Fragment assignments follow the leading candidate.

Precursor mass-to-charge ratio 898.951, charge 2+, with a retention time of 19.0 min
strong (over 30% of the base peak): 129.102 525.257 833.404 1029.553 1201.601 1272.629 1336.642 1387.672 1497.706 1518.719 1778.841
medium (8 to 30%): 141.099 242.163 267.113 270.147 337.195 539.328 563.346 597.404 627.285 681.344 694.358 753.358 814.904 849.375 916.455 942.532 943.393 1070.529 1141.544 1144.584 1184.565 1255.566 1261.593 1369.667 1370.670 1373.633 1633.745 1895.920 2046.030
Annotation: 1201.60 is y10; 1387.67 is y12; 1029.55 is y8; 1272.63 is y11; 1497.71 is y13-H2O; 1518.72 is b14; 525.26 is b5; 833.40 is b15²⁺; 814.90 is y14²⁺; 1144.58 is y9; 1370.67 is y12-NH3; 1184.57 is y10-NH3; 942.53 is y7; 1369.67 is y12-H2O; 1255.57 is y11-NH3; 141.10 is a2; 694.36 is y12²⁺; 681.34 is y5-H2O
Possible peptides:
#1 PALQDAGDSSRKEYFI (98%)
Calculated monoisotopic mass: 1795.8741 Da
Explained intensity: 61%
Bond coverage: 9 of 15
Source protein: Glycophorin-C (GYPC, P04921)
Location: 113-128
Protein's organism: Homo sapiens
Measured neutral mass: 1795.887 Da
Order not fixed by the main ion series: P1-A2, L3-Q4, S10-Y14

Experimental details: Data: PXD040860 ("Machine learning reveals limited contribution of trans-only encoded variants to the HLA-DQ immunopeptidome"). The material is from Homo sapiens. Sample conditions: run type: fraction series; strain: IHW09063; material: HLA-homozygous B lymphoblastoid cells; medium: RPMI with 15% fetal bovine serum and sodium pyruvate; extract: HLA-DQ-bound peptides (SPVL3 antibody affinity eluate); fraction: RP-HPLC fraction 21. The peptides were analyzed without enzymatic digestion. Which instrument? TripleTOF 5600.